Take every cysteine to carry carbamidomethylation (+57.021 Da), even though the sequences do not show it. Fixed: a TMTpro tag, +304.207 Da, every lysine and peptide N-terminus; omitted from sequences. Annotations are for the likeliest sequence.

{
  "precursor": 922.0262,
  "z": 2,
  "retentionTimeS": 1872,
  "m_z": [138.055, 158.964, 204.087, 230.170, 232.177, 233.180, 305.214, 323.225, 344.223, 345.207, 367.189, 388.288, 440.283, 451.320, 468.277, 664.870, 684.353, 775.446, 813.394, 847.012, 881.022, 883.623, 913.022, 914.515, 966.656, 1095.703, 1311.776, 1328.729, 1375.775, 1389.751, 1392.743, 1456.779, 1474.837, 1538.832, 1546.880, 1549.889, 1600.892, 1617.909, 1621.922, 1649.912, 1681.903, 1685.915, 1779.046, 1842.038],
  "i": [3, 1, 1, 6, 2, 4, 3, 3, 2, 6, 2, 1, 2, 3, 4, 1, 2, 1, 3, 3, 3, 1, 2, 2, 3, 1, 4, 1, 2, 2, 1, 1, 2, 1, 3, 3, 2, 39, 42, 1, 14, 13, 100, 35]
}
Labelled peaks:
451.32 y1
883.62 y2
1375.78 y6
468.28 b1
684.35 b3
813.39 b4
1392.74 b6
966.66 y3-CH4SO
1095.70 y4-CH4SO
1311.78 y6-CH4SO
1328.73 b6-CH4SO
440.28 a1
913.02 prec-H2O++
305.21 tag ion
Putative IDs: {"YSEEM[+15.9949]KK": "strong, 90%"}
Modified residues: oxidation on M5
Elemental formula: C63[13C]21H138N12[15N]6O24S
Calculated monoisotopic mass: 1842.0379 Da
Matched intensity: 10%
Backbone bonds with an ion: 5 of 6
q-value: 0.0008
Measured neutral mass: 1842.038 Da

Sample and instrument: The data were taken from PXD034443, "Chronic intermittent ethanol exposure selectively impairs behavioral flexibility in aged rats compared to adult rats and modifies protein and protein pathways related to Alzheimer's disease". The sample under study is from Rattus norvegicus. The sample: material: hippocampus; time: aged (70 weeks old at start); tmt mix: ethanol gavage and water gavage rats; fraction: 4. Protease used: trypsin. Spectra were acquired on Q Exactive HF.